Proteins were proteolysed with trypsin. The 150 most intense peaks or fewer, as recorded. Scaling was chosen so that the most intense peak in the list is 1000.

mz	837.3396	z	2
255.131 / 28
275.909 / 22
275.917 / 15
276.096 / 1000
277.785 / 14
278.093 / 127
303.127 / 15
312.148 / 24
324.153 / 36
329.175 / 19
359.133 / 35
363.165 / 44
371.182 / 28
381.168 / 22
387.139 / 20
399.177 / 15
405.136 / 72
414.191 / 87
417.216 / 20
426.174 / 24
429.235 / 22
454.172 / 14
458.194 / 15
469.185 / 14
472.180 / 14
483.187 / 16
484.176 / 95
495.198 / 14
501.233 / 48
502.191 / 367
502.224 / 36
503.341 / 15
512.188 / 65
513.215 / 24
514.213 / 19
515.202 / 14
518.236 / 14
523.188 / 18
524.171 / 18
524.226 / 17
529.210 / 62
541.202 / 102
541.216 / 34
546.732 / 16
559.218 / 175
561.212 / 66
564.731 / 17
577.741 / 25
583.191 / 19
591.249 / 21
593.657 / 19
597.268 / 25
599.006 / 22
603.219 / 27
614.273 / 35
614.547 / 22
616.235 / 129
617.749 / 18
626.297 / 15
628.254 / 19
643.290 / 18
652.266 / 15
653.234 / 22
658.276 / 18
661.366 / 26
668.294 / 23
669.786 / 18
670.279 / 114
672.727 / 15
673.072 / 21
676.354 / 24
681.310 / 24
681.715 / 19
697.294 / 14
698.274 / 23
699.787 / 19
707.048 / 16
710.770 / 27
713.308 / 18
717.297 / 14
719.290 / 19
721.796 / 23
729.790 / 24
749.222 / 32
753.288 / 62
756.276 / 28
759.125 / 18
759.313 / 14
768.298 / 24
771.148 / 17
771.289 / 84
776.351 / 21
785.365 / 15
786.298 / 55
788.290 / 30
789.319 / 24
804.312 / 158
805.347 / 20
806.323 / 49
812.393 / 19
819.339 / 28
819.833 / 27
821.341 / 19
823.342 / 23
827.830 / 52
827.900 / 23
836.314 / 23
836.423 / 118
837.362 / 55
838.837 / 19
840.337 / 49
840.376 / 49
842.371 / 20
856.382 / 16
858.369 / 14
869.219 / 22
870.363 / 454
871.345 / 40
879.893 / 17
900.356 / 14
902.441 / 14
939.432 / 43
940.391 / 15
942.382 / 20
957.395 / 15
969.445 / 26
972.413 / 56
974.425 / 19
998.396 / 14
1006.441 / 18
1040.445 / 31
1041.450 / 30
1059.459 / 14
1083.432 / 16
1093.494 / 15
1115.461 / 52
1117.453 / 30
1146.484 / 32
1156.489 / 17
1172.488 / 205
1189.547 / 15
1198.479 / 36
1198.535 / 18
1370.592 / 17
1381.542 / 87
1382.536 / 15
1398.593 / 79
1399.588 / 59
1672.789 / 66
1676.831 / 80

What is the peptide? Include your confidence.
EAPTC(+57.02)PDVSTNPEPC(+57.02)
How sure: very high, 99%
Next best: none

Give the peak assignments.
ion	m/z
y(2)	276.10
y(3)	405.14
y(4)	502.19
y(5)	616.24
y(7)	804.31
y(10)	1115.46
b(4)	399.18
b(5)	559.22
b(7)	771.29
b(8)	870.36
b(9)	957.40
b(11)	1172.49
b(13)	1398.59
y(3)-H2O	387.14
y(4)-H2O	484.18
y(7)-H2O	786.30
b(4)-H2O	381.17
b(5)-H2O	541.20
b(7)-H2O	753.29
b(10)-H2O	1040.45
b(13)-NH3	1381.54
internal-STN	303.13
internal-PEP	324.15
internal-PTC(+57.02)	359.13
internal-C(+57.02)PDV	472.18
internal-PDVSTN	614.27
internal-PTC(+57.02)PDV	670.28
b(10)-H2O isotope	1041.45
b(13)-NH3 isotope	1382.54
b(13) isotope	1399.59

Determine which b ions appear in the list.
b4, b5, b7, b8, b9, b11 and b13.

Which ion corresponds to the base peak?
The signal at m/z 276.096 corresponds to y(2), namely the last 2 residues (PC), charge 1+.